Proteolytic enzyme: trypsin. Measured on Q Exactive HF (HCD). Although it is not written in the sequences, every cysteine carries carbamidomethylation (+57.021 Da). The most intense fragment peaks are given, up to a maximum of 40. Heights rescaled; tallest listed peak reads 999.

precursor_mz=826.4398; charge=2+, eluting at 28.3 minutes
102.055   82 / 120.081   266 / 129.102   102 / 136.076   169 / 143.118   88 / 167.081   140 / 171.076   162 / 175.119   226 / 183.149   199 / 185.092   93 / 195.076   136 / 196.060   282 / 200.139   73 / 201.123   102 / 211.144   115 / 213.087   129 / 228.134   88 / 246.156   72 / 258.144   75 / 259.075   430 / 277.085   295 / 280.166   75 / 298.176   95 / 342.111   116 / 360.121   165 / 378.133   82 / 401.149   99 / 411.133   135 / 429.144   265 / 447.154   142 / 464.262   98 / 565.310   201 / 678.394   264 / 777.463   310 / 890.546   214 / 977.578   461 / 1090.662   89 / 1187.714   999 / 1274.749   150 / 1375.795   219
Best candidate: EM(ox)TSPLSLVITAFAR
P(correct): 0.99
Other contenders: none found
Elemental formula: C73H122N18O23S; Precursor error: -0.0 ppm; Intensity explained: 76%; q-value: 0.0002
Annotated peaks: 1187.71 [y11+] | 977.58 [y9+] | 259.08 [b2-H2O+] | 777.46 [y7+] | 277.09 [b2+] | 120.08 [Imm-F] | 678.39 [y6+] | 175.12 [y1+] | 1375.80 [y13+] | 890.55 [y8+] | 565.31 [y5+] | 183.15 [int. PL-CO] | 360.12 [b3-H2O+] | 1274.75 [y12+] | 447.15 [b4-H2O+] | 167.08 [int. SP-H2O] | 213.09 [b2-CH4SO+] | 211.14 [int. PL] | 201.12 [int. LS] | 464.26 [y4+] | 298.18 [int. SPL] | 185.09 [int. SP] | 1090.66 [y10+] | 102.06 [a1+] | 378.13 [b3+] | 280.17 [int. SPL-H2O] | 246.16 [y2+]